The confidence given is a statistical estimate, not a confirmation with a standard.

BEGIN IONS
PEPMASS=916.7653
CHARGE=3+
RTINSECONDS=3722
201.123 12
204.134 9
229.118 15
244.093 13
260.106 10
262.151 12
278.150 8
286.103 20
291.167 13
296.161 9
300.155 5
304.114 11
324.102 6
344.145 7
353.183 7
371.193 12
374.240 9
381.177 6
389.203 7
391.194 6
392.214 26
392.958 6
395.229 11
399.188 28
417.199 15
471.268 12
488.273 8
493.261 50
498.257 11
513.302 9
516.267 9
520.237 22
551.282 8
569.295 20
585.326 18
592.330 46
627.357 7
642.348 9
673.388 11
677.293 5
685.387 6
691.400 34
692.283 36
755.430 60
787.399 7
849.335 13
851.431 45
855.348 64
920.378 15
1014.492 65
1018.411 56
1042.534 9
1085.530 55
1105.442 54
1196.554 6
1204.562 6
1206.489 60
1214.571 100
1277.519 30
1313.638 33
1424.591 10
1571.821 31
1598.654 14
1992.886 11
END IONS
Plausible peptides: {"ESSLVASSTC(cam)GLNEVEAYC(cam)VVTTSGK": "99%"}
Error: +4.0 ppm
Bond coverage: 14 of 25
Observed mass: 2747.274 Da
Stretches of unproven order: E1-S3, A6-E14, G25-K26
Matched peaks: 1214.571: y11 | 1014.492: y9 | 1085.530: y10 | 493.261: y5 | 592.330: y6 | 851.431: y8 | 691.400: y7 | 1313.638: y12 | 399.188: b4-18 | 392.214: y4 | 286.103: b3-18 | 569.295: b6-18 | 229.118: EV internal | 417.199: b4 | 244.093: NE internal | 291.167: y3 | 201.123: SL internal | 498.257: b5-18 | 673.388: y7-18 | 304.114: b3 | 260.106: C(cam)V internal | 204.134: y2 | 516.267: b5 | 488.273: a5 | 389.203: a4 | 324.102: YC(cam) internal | 1196.554: y11-18 | 300.155: VEA internal
Looks chimeric with: GLKDVEIPPTVSSFATSYYGDEESR (3+), giving 262.151: y2 | 391.194: y3 | 513.302: b5 | 520.237: y4 | 642.348: b6 | 692.283: y6 | 755.430: b7 | 855.348: y7 | 1018.411: y8 | 1105.442: y9 | 1206.489: y10 | 1424.591: y12 | 1598.654: y14 | 1992.886: y18

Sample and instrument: organism=Schistosoma mansoni. Conditions of this sample: material: esophageal fragment; time: adult, 45 days after mouse infection. The peptides result from digestion with trypsin.